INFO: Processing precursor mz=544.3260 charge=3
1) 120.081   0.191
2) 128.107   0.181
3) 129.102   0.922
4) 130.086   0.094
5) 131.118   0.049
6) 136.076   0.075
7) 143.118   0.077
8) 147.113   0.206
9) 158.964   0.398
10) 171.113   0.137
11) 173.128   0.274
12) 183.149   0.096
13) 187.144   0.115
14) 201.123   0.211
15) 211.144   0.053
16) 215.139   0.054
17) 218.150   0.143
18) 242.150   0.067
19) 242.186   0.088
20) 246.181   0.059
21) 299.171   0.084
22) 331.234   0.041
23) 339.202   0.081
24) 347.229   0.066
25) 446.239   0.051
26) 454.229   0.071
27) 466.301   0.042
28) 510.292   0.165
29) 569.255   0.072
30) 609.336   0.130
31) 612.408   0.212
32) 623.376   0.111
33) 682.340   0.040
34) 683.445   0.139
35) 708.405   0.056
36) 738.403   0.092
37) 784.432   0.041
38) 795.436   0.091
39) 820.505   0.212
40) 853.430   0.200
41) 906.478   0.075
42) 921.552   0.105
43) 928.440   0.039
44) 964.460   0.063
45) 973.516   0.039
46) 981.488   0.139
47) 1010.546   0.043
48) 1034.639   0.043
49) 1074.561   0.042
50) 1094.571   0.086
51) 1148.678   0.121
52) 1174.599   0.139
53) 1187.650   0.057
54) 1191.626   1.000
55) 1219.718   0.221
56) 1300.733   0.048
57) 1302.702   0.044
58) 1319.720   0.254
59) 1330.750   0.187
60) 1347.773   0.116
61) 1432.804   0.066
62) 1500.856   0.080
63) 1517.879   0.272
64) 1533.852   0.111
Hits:
1) IGLQANLTHAPALIAK	0.99
Modified residues: none | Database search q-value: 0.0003 | Protein's organism: Candidatus Nitrosocaldus | Order not shown by the fragments: P11-A12
Fragment ions:
* 129.102 = y1-H2O
* 130.086 = y1-NH3
* 143.118 = a2
* 147.113 = y1
* 171.113 = b2
* 201.123 = y2-NH3
* 218.150 = y2
* 299.171 = internal GLQ
* 331.234 = y3
* 466.301 = internal PALIA
* 612.408 = y6
* 683.445 = y7
* 820.505 = y8
* 921.552 = y9
* 1034.639 = y10
* 1148.678 = y11
* 1187.650 = b12
* 1219.718 = y12
* 1300.733 = b13
* 1330.750 = y13-NH3
* 1347.773 = y13
* 1500.856 = y15-NH3
* 1517.879 = y15

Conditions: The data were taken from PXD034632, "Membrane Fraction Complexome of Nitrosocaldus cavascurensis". The sample was taken from Candidatus Nitrosocaldus cavascurensis. The sample: material: cell membrane fraction; medium: freshwater medium with 1 mM ammonium chloride and 1 mM pyruvate; setting: bioreactor batch culture at 68 °C, pH 7.0; extract: n-dodecyl-beta-D-maltoside solubilized membrane proteins, blue-native PAGE gel bands. The protease used was trypsin. Measured on Q Exactive HF. These are deconvoluted peaks, so an ion of higher charge, the precursor included, can appear at its 1+ m/z.